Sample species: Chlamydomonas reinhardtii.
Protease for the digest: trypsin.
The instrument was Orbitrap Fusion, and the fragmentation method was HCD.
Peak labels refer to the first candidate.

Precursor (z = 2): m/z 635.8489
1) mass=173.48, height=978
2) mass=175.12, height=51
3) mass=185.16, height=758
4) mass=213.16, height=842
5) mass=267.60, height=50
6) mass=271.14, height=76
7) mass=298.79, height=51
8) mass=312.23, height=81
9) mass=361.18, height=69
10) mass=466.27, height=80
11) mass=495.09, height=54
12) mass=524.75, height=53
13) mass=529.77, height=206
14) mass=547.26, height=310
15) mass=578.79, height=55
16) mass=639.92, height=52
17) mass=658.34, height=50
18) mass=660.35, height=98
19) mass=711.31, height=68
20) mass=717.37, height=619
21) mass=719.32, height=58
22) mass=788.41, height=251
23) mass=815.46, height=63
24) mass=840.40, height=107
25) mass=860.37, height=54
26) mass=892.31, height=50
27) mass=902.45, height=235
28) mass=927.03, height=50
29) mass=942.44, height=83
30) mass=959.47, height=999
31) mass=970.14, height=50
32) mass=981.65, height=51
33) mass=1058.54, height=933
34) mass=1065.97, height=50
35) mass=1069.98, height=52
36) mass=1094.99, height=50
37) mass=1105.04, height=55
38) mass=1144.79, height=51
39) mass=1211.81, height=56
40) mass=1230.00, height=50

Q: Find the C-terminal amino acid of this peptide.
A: Residue: arginine (R).

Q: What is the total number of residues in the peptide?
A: 12 residues long.

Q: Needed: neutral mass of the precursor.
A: It comes to 1269.683 Da, via (m/z − 1.00728) × 2.

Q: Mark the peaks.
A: 175.12 = y1 | 185.16 = a2 | 213.16 = b2 | 271.14 = int(VGN) | 312.23 = b3 | 361.18 = y3 | 466.27 = b5-NH3 | 529.77 = y10²⁺ | 547.26 = y4 | 660.35 = y5 | 717.37 = y6 | 788.41 = y7 | 902.45 = y8 | 942.44 = y9-NH3 | 959.47 = y9 | 1058.54 = y10

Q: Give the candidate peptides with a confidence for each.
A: VLVGNAGIWGER
Confidence: near certain, 99%
Close rivals: none

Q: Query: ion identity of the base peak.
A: m/z 959.47 = y9; the last 9 residues (GNAGIWGER), charge 1+.

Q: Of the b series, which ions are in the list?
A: b2 and b3.

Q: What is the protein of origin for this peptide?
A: alanine--glyoxylate transaminase (CHLRE_06g294650v5, A8JFJ2), residues 133 to 144.

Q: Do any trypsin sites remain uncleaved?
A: It has none.